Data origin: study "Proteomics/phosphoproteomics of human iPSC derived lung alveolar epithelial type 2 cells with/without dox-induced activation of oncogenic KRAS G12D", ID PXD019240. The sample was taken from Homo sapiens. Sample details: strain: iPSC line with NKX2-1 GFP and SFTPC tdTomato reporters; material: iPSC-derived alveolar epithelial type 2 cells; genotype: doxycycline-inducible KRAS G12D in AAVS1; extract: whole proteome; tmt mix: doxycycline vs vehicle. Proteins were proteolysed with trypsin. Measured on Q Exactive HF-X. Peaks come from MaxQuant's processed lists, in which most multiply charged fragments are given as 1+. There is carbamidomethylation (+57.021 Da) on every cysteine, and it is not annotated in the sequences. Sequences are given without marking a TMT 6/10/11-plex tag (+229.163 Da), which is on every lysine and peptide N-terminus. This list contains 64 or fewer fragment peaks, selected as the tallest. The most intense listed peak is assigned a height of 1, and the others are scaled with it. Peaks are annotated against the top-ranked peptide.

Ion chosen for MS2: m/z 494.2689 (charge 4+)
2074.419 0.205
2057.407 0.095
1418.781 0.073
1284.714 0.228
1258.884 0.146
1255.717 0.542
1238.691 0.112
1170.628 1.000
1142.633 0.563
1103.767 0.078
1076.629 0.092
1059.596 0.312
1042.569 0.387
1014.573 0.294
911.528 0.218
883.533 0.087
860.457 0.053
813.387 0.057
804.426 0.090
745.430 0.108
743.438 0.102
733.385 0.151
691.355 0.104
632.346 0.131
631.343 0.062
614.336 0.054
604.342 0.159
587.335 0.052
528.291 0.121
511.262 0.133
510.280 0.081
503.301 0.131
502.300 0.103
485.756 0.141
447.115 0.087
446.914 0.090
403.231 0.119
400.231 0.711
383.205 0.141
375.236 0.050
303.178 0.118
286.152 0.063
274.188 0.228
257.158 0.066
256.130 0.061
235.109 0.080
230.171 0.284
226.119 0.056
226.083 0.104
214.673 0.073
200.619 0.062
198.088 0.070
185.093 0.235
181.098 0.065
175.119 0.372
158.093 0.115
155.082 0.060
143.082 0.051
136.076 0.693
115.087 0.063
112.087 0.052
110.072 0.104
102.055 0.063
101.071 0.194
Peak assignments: y1+ 175.119; y2+ 274.188; y3+ 403.231; y5+ 631.343; y1-NH3+ 158.093; Imm-E 102.055; Imm-R-NH3 112.087; intact tag 230.171
Assignment: EIRDELNMIVEEVR
Match confidence: 90%
Formula: C81[13C]4H145N22[15N]O28S | Source protein: Cation channel sperm-associated protein 4 (CATSPER4, Q7RTX7) | Position in protein: 393-406 | Species: Homo sapiens | Precursor neutral mass: 1973.046 Da | Order not shown by the fragments: E1-I9, V10-E11